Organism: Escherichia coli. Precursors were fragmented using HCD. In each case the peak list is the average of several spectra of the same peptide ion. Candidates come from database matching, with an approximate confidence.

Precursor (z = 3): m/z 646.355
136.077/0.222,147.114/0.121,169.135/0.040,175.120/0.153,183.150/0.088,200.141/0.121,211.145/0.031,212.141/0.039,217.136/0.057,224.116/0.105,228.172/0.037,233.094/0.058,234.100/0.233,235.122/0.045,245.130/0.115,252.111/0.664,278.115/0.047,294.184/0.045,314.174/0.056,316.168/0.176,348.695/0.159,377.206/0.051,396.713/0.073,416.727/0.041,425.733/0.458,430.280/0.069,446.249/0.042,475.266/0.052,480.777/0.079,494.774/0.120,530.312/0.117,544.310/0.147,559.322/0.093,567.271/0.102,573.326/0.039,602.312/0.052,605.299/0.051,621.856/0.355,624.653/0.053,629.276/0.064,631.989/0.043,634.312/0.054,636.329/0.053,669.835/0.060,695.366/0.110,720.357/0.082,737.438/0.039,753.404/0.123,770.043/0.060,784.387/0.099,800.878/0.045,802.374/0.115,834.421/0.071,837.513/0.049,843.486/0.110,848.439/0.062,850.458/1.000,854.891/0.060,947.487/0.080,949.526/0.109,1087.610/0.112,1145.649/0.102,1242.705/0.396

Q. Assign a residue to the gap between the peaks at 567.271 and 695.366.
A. Measured gap 128.095 versus residue mass 128.095: a match to lysine (K).

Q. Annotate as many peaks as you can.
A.
y1 +R 175.120
y4 +IAA 430.280
y5 +E 559.322
y6²⁺ +H 348.695
y7 +G 753.404
y7²⁺ 377.206
y8 +P 850.458
y8²⁺ 425.733
y9 +V 949.526
y9²⁺ 475.266
y11 +PV 1145.649
y11²⁺ 573.326
y12 +P 1242.705
y12²⁺ 621.856
y16²⁺ 843.486
b3 +GGH 252.111
b6 +PFA 567.271
b7 +K 695.366
b8²⁺ +P 396.713
b10²⁺ +PV 494.774
b11 +V 1087.610
b11²⁺ 544.310
y8-H2O²⁺ 416.727
b3-H2O 234.100
a3 224.116
internal-AK 200.141
internal-PF-CO 217.136
internal-HP 235.122
internal-PF 245.130
internal-PPV 294.184
internal-EIA 314.174
internal-PFA 316.168
internal-PGHEIA 605.299

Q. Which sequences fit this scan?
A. GGHPFAKPPVVPGHEIAAR
Est. probability: 99%

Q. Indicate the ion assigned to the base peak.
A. The peak at m/z 850.458 comes from y8, that is, the last 8 residues (PGHEIAAR), charge 1+.

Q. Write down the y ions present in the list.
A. y1, y4, y5, y6, y7, y8, y9, y11, y12 and y16.